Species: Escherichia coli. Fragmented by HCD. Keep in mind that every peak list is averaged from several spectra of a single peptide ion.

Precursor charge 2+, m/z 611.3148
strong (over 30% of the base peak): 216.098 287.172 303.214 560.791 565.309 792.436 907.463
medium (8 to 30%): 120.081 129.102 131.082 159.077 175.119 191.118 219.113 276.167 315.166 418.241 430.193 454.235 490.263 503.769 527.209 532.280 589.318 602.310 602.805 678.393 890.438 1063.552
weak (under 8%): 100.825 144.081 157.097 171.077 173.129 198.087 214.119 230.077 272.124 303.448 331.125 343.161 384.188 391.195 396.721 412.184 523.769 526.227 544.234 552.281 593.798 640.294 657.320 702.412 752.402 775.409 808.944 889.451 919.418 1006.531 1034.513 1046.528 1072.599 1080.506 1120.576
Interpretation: TGGVDNLFDKR (0.99)
Chemical formula: C52H84N16O18
Monoisotopic mass: 1220.6149 Da
Explained intensity: 87%
From protein: Ferrienterobactin receptor (fepA, P05825)
Protein's organism: Escherichia coli
Order not shown by the fragments: none
Labelled peaks: 120.081: imm(F); 129.102: internal GV-CO; 131.082: a(2); 157.097: internal GV; 159.077: b(2); 175.119: y(1); 198.087: b(3)-H2O; 214.119: internal GGV; 216.098: b(3); 230.077: internal DN; 272.124: internal GVD; 287.172: a(4); 303.214: y(2); 315.166: b(4); 343.161: internal DNL; 391.195: internal FDK; 396.721: y(6)^2; 412.184: b(5)-H2O; 418.241: y(3); 430.193: b(5); 454.235: y(7)^2; 503.769: y(8)^2; 523.769: y(9)-NH3^2; 526.227: b(6)-H2O; 527.209: b(6)-NH3; 532.280: y(9)^2; 544.234: b(6); 552.281: y(10)-NH3^2; 560.791: y(10)^2; 565.309: y(4); 602.310: parent-H2O^2; 602.805: parent-NH3^2; 640.294: b(7)-NH3; 657.320: b(7); 678.393: y(5); 775.409: y(6)-NH3; 792.436: y(6); 889.451: y(7)-H2O; 890.438: y(7)-NH3; 907.463: y(7); 919.418: b(9); 1006.531: y(8); 1046.528: y(9)-NH3; 1063.552: y(9); 1120.576: y(10)